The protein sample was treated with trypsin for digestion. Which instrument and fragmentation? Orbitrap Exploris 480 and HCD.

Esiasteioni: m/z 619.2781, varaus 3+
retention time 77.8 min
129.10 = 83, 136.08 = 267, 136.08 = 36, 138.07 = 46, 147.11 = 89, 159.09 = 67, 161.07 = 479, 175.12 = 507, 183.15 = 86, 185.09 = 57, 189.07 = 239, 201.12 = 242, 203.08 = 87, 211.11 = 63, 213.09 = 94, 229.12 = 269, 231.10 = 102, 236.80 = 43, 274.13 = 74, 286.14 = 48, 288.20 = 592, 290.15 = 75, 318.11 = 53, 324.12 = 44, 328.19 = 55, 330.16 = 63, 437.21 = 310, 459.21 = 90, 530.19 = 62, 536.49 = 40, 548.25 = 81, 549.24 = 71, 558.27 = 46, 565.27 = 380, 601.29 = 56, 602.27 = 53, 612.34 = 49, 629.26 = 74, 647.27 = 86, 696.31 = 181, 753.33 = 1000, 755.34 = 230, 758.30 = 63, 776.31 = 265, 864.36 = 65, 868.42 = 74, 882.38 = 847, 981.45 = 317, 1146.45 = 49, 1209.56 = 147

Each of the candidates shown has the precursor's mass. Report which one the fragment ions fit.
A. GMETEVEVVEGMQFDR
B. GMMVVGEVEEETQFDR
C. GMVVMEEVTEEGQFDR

A, which is GMETEVEVVEGMQFDR. Matched b and y ions by option: 13 for A, 5 for B and 6 for C.

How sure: 99%
Assignments: a2 (161.07) | y1 (175.12) | b2 (189.07) | internal EV-CO (201.12) | internal EV-H2O (211.11) | internal ET-H2O (213.09) | internal EV (229.12) | internal ET (231.10) | y4-H2O++ (274.13) | y2 (290.15) | b3 (318.11) | internal VEV (328.19) | internal TEV (330.16) | y3 (437.21) | internal ETEV (459.21) | b5-H2O (530.19) | y4 (565.27) | b6-H2O (629.26) | b6 (647.27) | y5 (696.31) | y6 (753.33) | b7-H2O (758.30) | b7 (776.31) | y7-H2O (864.36) | y7 (882.38) | y8 (981.45) | y10 (1209.56)